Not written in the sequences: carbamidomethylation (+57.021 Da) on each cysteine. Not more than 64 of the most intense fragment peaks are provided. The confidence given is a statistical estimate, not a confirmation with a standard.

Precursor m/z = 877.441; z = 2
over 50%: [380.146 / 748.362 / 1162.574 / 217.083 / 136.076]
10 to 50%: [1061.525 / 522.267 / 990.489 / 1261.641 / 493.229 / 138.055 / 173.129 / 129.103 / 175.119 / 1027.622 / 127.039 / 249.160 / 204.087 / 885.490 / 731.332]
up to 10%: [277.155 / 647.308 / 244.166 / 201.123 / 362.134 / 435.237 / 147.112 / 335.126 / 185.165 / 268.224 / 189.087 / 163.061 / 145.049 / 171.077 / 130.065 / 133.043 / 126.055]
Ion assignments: y1 (175.119) | y3 (435.237) | y4 (522.267) | y6 (748.362) | y8 (990.489) | y9 (1061.525) | y10 (1162.574) | y11 (1261.641) | b2 (217.083) | b3 (380.146) | b4 (493.229) | y6-NH3 (731.332) | b3-H2O (362.134) | a2 (189.087) | VT-CO internal (173.129) | VT internal (201.123) | YL-CO internal (249.160) | YL internal (277.155) | imm(Y) (136.076)
Proposed sequence: SEYLVTALEPESPYR
Posterior probability: 99%
Alternative assignments: none
Modified residues: none
Elemental formula: C79H120N18O27
Calculated monoisotopic mass: 1752.8570 Da
Explained intensity: 81%
Bonds covered: 10 of 14
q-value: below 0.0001
Protein: Leucine-rich repeat transmembrane protein FLRT3 (Flrt3, Q8BGT1)
Protein positions: 462-476
Organism: Mus musculus
Order not shown by the fragments: S1-E2, L8-E9, P10-E11, P13-Y14

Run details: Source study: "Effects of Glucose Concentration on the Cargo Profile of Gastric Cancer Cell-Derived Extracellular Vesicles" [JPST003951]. The biological source of the sample is Mus musculus. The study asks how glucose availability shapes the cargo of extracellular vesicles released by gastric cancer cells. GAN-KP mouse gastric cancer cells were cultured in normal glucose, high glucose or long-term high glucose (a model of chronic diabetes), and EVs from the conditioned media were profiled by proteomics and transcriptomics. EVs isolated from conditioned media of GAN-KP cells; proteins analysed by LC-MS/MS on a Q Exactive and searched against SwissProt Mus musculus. Recorded for this sample: strain: GAN-KP gastric cancer cells; material: extracellular vesicles from conditioned medium. Proteolysis was carried out with trypsin. Run on Q Exactive.